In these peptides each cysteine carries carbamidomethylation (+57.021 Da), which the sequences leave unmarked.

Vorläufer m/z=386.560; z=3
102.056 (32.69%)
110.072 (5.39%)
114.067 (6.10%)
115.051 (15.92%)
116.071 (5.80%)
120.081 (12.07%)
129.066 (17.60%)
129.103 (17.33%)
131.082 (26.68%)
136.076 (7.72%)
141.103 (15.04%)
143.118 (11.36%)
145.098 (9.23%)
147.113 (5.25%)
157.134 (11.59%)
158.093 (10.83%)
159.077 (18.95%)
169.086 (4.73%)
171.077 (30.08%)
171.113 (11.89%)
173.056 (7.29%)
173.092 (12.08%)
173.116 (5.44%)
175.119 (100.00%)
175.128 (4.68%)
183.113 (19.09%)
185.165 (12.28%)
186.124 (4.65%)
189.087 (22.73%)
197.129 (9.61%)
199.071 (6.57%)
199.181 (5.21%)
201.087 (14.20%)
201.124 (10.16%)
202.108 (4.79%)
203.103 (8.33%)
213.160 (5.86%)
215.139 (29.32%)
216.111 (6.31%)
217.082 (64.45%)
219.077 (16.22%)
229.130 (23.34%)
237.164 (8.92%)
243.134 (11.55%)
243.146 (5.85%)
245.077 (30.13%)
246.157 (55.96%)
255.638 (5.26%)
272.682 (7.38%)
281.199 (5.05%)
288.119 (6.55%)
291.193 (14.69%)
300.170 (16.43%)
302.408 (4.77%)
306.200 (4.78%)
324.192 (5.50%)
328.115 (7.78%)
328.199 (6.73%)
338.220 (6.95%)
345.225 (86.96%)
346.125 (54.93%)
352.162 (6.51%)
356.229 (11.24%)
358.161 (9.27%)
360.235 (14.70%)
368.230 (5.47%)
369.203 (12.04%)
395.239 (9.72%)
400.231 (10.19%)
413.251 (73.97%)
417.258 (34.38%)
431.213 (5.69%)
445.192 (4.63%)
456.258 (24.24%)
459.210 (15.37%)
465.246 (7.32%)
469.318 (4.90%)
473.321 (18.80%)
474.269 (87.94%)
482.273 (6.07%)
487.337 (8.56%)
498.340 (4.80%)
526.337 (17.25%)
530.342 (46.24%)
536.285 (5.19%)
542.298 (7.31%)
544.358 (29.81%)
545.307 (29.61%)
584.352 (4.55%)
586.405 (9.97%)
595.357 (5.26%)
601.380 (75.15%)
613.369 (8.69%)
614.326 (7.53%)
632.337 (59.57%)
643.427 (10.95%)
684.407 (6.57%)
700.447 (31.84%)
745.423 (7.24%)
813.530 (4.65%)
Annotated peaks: 102.056 = imm(E) | 158.093 = y(1)-NH3 | 173.116 = y(3)++ | 175.119 = y(1) | 229.130 = y(2)-NH3 | 246.157 = y(2) | 288.119 = internal-SAE | 300.170 = b(2) | 328.199 = y(3)-NH3 | 345.225 = y(3) | 395.239 = b(3)-H2O | 413.251 = b(3) | 456.258 = y(4)-H2O | 474.269 = y(4) | 498.340 = a(4) | 526.337 = b(4) | 545.307 = y(5) | 595.357 = b(5)-H2O | 613.369 = b(5) | 614.326 = y(6)-H2O | 632.337 = y(6) | 684.407 = b(6) | 745.423 = y(7)
Possible sequences:
#1 K[+114.0429]GLLSAEVAR: firm, 99%
PTMs: a diglycine remnant of ubiquitin on K1
Molecular formula: C49H88N16O16
Calculated mass: 1156.6564 Da
Explained intensity: 39%
Cleavages seen: 8 of 9
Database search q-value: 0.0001
Protein match: Plectin (PLEC, Q15149)
Location: 3849-3858
Protein's organism: Homo sapiens
Residues the ladder does not order: K1-G2

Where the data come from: Organism: Homo sapiens. The sample: strain: U2OS; material: cells; treatment: MG132 (proteasome inhibitor); dose: 10 µM; time: 4 h; medium: DMEM with 10% fetal bovine serum; extract: diGly (K-ε-GG) antibody enrichment; fraction: pool P1. The peptides result from digestion with trypsin. For these measurements the instrument was Q Exactive and fragmentation was done by HCD.